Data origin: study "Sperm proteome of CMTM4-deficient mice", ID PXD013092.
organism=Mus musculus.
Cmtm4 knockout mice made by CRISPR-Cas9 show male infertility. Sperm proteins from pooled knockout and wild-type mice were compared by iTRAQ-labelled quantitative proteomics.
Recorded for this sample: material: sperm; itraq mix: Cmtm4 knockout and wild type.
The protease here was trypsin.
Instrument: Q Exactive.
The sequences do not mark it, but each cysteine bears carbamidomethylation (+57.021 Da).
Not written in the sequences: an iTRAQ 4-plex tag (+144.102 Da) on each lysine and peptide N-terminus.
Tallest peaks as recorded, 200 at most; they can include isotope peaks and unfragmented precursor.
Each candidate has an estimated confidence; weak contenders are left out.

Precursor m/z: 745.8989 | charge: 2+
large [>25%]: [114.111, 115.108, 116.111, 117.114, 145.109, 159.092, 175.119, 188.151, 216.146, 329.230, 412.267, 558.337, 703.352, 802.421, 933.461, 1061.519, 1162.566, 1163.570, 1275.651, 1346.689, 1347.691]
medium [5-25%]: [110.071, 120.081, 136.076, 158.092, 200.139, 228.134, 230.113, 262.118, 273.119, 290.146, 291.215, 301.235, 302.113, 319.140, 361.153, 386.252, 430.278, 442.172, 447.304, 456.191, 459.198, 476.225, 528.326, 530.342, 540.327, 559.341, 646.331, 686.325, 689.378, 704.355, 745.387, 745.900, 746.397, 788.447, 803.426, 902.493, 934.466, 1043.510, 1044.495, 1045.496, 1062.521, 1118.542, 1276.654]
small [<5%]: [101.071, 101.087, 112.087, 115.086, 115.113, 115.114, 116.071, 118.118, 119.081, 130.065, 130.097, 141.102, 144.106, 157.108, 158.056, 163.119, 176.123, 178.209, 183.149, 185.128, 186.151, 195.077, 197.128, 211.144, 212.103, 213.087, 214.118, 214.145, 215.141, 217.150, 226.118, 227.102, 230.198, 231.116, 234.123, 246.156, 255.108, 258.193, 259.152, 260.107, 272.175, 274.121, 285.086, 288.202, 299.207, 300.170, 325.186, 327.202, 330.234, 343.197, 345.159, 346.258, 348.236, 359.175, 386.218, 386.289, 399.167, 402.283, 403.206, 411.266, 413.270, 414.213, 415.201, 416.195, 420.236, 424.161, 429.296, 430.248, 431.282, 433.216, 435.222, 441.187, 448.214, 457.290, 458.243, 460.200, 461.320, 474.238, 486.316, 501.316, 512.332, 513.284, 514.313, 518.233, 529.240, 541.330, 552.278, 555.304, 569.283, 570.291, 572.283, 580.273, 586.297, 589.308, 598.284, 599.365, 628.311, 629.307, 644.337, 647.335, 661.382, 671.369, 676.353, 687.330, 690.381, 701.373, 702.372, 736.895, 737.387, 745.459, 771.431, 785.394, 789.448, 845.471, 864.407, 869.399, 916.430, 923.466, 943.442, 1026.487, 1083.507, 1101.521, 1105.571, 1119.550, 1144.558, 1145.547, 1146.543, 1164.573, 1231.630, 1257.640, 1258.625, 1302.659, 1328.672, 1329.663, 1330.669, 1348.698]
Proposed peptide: AITQMVGGLWDR
Reliability: 0.99
Theoretical neutral mass: 1489.7833 Da
Bonds covered: 11 of 11
Protein: Protein SPMIP7 (Spmip7, Q5NC83)
Position in protein: 289-300
Order taken from the database: none
Fragment assignments:
  101.071 imm Q
  112.087 imm R-NH3
  114.111 tag reporter
  115.108 tag reporter
  115.113 tag reporter
  115.114 tag reporter
  116.111 tag reporter
  117.114 tag reporter
  118.118 tag reporter isotope
  145.109 intact tag
  157.108 y1-H2O
  158.092 y1-NH3
  159.092 imm W
  175.119 y1
  176.123 y1 isotope
  188.151 a1
  197.128 internal IT-H2O
  212.103 internal TQ-H2O
  214.118 internal VGG
  215.141 internal IT
  216.146 b1
  217.150 b1 isotope
  228.134 internal GGL
  230.113 internal TQ
  231.116 internal MV
  260.107 internal QM
  272.175 internal LW-CO
  273.119 y2-NH3
  274.121 internal WD-CO
  290.146 y2
  300.170 internal LW
  301.235 a2
  302.113 internal WD
  325.186 internal ITQ-H2O
  327.202 internal VGGL
  329.230 b2
  330.234 b2 isotope
  343.197 internal ITQ
  345.159 internal MVGG
  359.175 internal QMV
  361.153 internal TQM
  402.283 a3
  412.267 b3-H2O
  413.270 b3-H2O isotope
  414.213 internal GGLW
  415.201 internal LWD
  416.195 internal QMVG
  430.278 b3
  431.282 b3 isotope
  459.198 y3-NH3
  460.200 y3-NH3 isotope
  474.238 internal ITQM
  476.225 y3
  530.342 a4
  540.327 b4-H2O
  541.330 b4-H2O isotope
  558.337 b4
  559.341 b4 isotope
  572.283 y4-NH3
  589.308 y4
  629.307 y5-NH3
  646.331 y5
  647.335 y5 isotope
  661.382 a5
  671.369 b5-H2O
  686.325 y6-NH3
  687.330 y6-NH3 isotope
  689.378 b5
  690.381 b5 isotope
  703.352 y6
  704.355 y6 isotope
  736.895 parent-H2O^2
  737.387 parent-NH3^2
  745.900 parent^2
  746.397 parent^2 isotope
  785.394 y7-NH3
  788.447 b6
  789.448 b6 isotope
  802.421 y7
  803.426 y7 isotope
  845.471 b7
  902.493 b8
  916.430 y8-NH3
  933.461 y8
  934.466 y8 isotope
  1043.510 y9-H2O
  1044.495 y9-NH3
  1045.496 y9-NH3 isotope
  1061.519 y9
  1062.521 y9 isotope
  1144.558 y10-H2O
  1145.547 y10-NH3
  1146.543 y10-NH3 isotope
  1162.566 y10
  1163.570 y10 isotope
  1164.573 y10 2nd isotope
  1257.640 y11-H2O
  1258.625 y11-NH3
  1275.651 y11
  1276.654 y11 isotope